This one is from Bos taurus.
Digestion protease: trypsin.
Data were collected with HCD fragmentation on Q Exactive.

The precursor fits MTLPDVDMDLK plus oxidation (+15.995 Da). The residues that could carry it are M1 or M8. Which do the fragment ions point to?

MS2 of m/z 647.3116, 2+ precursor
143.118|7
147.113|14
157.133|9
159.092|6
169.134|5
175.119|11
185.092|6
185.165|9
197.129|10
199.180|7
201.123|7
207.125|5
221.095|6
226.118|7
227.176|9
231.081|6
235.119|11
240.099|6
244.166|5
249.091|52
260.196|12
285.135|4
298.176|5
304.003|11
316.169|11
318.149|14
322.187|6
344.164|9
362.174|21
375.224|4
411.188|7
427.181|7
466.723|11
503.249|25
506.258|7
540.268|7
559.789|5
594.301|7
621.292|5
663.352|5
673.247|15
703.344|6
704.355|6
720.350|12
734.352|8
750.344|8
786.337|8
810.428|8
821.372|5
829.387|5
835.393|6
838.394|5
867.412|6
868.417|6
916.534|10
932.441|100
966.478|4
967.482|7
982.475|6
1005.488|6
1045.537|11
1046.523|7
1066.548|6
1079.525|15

The site of modification is M1; the peptide is M[+15.9949]TLPDVDMDLK. M1 accounts for b(2) at 249.091, b(3) at 362.174 and y(8) at 932.441, which M8 cannot do.

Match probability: 90%
Annotation:
mz,ion
147.113,y(1)
185.092,b(2)-CH4SO
221.095,a(2)
231.081,b(2)-H2O
249.091,b(2)
260.196,y(2)
298.176,b(3)-CH4SO
344.164,b(3)-H2O
362.174,b(3)
375.224,y(3)
427.181,int PDVD
466.723,y(8)^2+
621.292,y(5)
673.247,int PDVDMD
835.393,y(7)
932.441,y(8)